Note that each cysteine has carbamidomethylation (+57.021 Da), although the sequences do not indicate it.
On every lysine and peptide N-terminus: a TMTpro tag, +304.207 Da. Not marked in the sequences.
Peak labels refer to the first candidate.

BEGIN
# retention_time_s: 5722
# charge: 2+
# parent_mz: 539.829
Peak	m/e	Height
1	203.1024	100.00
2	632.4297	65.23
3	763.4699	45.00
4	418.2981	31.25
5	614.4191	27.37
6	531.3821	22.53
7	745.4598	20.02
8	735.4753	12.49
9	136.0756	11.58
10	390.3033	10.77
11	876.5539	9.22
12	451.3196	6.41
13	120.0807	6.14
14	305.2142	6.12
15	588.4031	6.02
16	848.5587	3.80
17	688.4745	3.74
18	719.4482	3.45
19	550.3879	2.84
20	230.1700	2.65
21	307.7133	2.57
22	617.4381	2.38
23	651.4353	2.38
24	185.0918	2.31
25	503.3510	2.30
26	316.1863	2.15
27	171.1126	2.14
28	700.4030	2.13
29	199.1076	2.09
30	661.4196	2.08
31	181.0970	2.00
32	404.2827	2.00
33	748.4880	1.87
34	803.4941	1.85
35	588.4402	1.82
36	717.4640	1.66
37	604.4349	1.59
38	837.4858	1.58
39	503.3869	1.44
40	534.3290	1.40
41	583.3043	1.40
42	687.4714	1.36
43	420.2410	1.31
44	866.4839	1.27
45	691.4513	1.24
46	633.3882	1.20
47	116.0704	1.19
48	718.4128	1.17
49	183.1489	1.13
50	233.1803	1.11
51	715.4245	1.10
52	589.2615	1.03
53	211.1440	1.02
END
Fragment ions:
203.1024,y(2)
632.4297,b(3)
763.4699,b(4)
418.2981,b(1)
614.4191,b(3)-H2O
531.3821,b(2)
745.4598,b(4)-H2O
735.4753,a(4)
390.3033,a(1)
876.5539,b(5)
305.2142,intact tag
848.5587,a(5)
185.0918,y(2)-H2O
316.1863,y(3)
604.4349,a(3)
503.3869,a(2)
183.1489,internal LP-CO
211.1440,internal LP
Top candidate: IITMLPS (0.85)
Formula: C43[13C]7H88N8[15N]2O13S
Share of listed intensity explained: 80%
Observed mass: 1077.643 Da
Cleavage: one end was not made by the enzyme

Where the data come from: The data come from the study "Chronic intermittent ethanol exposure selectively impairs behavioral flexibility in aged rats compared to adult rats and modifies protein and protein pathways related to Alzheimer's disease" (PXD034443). Sample: Rattus norvegicus. Sample conditions: material: hippocampus; time: young adult (8 weeks old at start); tmt mix: ethanol gavage and water gavage rats; fraction: 17. The digest was prepared with trypsin. Measured on Q Exactive HF.